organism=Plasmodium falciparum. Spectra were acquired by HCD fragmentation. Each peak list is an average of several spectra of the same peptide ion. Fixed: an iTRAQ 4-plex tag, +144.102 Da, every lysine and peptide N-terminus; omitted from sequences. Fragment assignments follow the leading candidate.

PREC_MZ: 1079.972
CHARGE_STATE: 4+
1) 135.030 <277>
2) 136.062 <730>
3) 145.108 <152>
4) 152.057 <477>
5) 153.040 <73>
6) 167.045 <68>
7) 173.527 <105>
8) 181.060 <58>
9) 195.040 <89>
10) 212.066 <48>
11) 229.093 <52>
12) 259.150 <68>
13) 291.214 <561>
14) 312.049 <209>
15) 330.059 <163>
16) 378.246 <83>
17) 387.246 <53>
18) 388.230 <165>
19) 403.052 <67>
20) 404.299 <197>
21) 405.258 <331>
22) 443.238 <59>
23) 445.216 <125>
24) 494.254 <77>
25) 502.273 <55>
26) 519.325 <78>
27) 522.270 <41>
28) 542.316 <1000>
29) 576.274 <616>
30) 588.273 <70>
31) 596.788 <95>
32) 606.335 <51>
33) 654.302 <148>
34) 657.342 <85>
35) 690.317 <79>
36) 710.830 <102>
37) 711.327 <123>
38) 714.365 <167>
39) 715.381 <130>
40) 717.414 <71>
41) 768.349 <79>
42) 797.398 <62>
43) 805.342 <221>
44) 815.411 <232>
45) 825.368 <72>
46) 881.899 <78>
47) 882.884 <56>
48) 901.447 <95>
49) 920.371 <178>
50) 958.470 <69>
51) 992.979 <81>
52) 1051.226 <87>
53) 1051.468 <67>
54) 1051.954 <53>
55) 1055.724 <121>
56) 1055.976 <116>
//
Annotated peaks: [(291.214, "y_1"), (405.258, "y_2"), (542.316, "y_3"), (657.342, "y_4"), (714.365, "y_5"), (815.411, "y_6"), (715.381, "y_10^2"), (901.447, "y_13^2"), (958.470, "y_14^2"), (259.150, "b_1"), (576.274, "b_4"), (690.317, "b_5"), (805.342, "b_6"), (920.371, "b_7"), (596.788, "b_8^2"), (710.830, "b_10^2"), (881.899, "b_13^2"), (387.246, "y_2-18"), (388.230, "y_2-17"), (797.398, "y_6-18"), (992.979, "y_15-98^2"), (443.238, "b_3-18"), (588.273, "b_8-17^2"), (1051.954, "b_16-17^2"), (229.093, "internal-NN"), (502.273, "internal-DKN"), (145.108, "cleaved tag"), (711.327, "b_10^2 isotope")]
Top candidate: NTTDNDDKNNNNNNENDS(+79.97)NNEEKDNITGDHNK (0.98)
Modified residues: phosphorylation on S18
Molecular formula: C154[13C]12H263N54[15N]4O75P
Matched intensity: 57%
Bonds covered: 17 of 31